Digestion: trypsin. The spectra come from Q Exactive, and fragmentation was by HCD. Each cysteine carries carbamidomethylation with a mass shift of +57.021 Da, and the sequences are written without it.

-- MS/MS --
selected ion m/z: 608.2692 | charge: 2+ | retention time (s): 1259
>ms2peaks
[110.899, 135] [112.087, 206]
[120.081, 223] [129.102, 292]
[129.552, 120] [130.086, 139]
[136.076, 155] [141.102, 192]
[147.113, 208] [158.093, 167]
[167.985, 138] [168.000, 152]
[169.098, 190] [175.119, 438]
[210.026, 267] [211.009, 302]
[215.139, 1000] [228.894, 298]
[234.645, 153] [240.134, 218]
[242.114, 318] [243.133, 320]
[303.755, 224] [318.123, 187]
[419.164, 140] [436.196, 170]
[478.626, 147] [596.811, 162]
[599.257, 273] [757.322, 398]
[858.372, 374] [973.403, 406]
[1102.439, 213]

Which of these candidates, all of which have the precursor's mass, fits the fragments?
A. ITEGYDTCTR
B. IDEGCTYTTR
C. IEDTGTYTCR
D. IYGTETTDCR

Option C, IEDTGTYTCR. Tally of matched b and y ions: 4 for A, 3 for B, 8 for C and 2 for D.

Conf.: 99%
Peak assignments: {"112.087": "imm R-NH3", "136.076": "imm Y", "158.093": "y1-NH3", "175.119": "y1", "215.139": "a2", "243.133": "b2", "318.123": "y2-NH3", "419.164": "y3-NH3", "436.196": "y3", "599.257": "y4", "757.322": "y6", "858.372": "y7", "973.403": "y8", "1102.439": "y9"}